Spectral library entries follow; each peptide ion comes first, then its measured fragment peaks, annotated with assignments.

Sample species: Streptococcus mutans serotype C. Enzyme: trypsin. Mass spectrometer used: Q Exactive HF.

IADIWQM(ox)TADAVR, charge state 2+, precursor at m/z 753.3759
120.081;20%  129.102;20%  130.086;8%  136.076;12%  147.113;16%
157.133;9%[a2]  159.091;15%[immonium W]  175.119;12%[y1]  185.129;17%[b2]  185.165;100%
201.123;16%  203.066;9%  213.159;31%  217.229;13%  245.129;9%
294.182;13%  300.155;71%[b3]  345.225;19%[y3]  374.172;19%  385.244;12%
405.212;8%  445.210;13%[y8-H2O²⁺]  531.291;7%[y5]  632.338;16%[y6]  667.345;49%
668.348;55%  715.375;18%[y7-CH4SO]  738.380;19%  779.370;19%[y7]  843.431;23%[y8-CH4SO]
902.453;15%  907.425;20%[y8]  1003.486;10%  1029.510;42%[y9-CH4SO]  1090.523;11%
1093.513;30%[y9]  1094.498;10%  1257.597;8%  1291.579;7%  1292.583;40%
ID confidence: 99%

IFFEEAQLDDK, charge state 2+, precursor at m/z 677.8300
101.071;6%[immonium Q]  110.071;7%  120.081;100%[immonium F]  129.102;10%[y1-H2O]  130.086;6%[y1-NH3]
136.076;6%  147.113;8%[y1]  173.128;8%  175.119;5%  185.165;9%
200.102;7%[int AQ]  200.138;9%  213.087;8%  228.134;5%  233.164;61%[a2]
249.123;9%[int FE-CO]  261.159;26%[b2]  262.137;14%[y2]  267.149;11%[int FF-CO]  277.118;11%[int FE]
295.144;5%[int FF]  303.687;6%  328.113;10%  377.165;11%[y3]  406.161;5%[int FEE]
477.197;4%[int FEEA]  490.250;16%[y4]  600.302;4%[y5-H2O]  601.283;5%[y5-NH3]  618.310;6%[y5]
687.379;5%  688.376;5%  689.346;17%[y6]  801.476;8%  818.391;17%[y7]
914.547;8%  929.428;5%[y8-H2O]  947.431;15%[y8]  1094.499;35%[y9]  1241.573;7%[y10]
ID confidence: 99%

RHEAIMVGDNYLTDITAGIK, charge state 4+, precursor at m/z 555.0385
159.077;7%  159.091;56%  169.134;9%  171.113;24%  175.119;21%
197.128;9%  201.124;23%  203.121;8%  216.228;41%  303.683;28%
304.169;9%[b5²⁺]  388.254;10%[y4]  395.228;25%  489.303;17%[y5]  494.246;18%[b4]
505.247;15%[b9²⁺]  508.312;8%  585.246;8%  602.385;10%[y6]  607.326;40%[b5]
629.307;18%  694.391;22%  717.408;17%[y7]  734.365;17%  738.367;47%[b6]
753.361;19%  794.379;25%  805.431;23%  812.388;16%  818.460;53%[y8]
822.441;20%  833.432;19%  837.434;20%[b7]  868.390;25%  923.493;24%
939.425;27%  962.471;20%  996.455;100%  1009.478;16%[b9]  1123.527;18%[b10]
ID confidence: 99%